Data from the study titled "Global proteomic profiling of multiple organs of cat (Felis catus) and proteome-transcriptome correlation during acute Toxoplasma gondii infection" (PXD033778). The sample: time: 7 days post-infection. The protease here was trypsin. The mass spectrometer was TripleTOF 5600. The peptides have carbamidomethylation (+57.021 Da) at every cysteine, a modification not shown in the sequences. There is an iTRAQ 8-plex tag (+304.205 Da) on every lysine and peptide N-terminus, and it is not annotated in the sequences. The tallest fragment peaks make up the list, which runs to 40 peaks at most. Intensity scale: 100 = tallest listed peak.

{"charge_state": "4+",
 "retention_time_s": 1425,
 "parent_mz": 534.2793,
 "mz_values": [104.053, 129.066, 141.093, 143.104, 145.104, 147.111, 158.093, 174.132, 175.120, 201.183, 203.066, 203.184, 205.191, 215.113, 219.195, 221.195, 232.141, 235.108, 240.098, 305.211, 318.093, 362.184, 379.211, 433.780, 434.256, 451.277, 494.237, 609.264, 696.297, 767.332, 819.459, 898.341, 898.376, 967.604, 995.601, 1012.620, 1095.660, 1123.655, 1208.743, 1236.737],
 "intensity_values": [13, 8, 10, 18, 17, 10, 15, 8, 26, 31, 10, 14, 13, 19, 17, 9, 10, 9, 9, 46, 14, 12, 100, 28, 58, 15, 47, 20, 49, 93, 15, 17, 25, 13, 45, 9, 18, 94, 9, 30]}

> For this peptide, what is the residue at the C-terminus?
Residue: arginine (R).

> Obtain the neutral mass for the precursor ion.
The expression (m/z − 1.00728) × 4 evaluates to 2133.088 Da.

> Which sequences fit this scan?
#1 EKEQLMASDDFGR (near certain)

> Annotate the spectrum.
[(104.053, "immonium M"), (158.093, "y1-NH3"), (175.120, "y1"), (203.066, "int SD"), (215.113, "y2-NH3"), (232.141, "y2"), (305.211, "tag ion"), (318.093, "int SDD"), (362.184, "y3-NH3"), (379.211, "y3"), (433.780, "b2^2"), (434.256, "b1"), (494.237, "y4"), (609.264, "y5"), (696.297, "y6"), (767.332, "y7"), (898.376, "y8"), (967.604, "a3"), (995.601, "b3"), (1095.660, "a4"), (1123.655, "b4"), (1208.743, "a5"), (1236.737, "b5")]

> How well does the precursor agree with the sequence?
A theoretical m/z of 534.2819 puts the error at -4.9 ppm.

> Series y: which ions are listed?
y1, y2, y3, y4, y5, y6, y7 and y8.

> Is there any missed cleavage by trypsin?
After K2; 1 in total.

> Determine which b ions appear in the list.
b1, b2, b3, b4 and b5.